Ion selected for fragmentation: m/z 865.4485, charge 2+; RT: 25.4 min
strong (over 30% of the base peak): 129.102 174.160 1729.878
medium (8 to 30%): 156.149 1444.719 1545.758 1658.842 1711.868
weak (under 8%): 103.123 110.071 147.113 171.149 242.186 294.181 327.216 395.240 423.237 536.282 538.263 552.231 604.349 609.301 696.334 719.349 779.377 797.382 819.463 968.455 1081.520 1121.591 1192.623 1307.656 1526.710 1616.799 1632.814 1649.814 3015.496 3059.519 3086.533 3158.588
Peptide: IATHDASTNGLINQFK
ID confidence: near certain
Modified residues: none
Monoisotopic mass: 1728.8795 Da
Error: +1.7 ppm
Matched intensity: 61%
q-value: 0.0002
Precursor neutral mass: 1728.882 Da
Residues whose order the peaks leave open: N13-Q14
Fragment matches: immonium H 110.071, y1-H2O 129.102, y1 147.113, y2 294.181, a4 395.240, b4 423.237, y4 536.282, b5 538.263, b6 609.301, b7 696.334, b8-H2O 779.377, b8 797.382, y7 819.463, b10 968.455, b11 1081.520, y10 1121.591, y11 1192.623, y12 1307.656, y13 1444.719, y14 1545.758, y15 1616.799, precursor 1729.878

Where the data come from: Enzyme used for proteolysis: trypsin.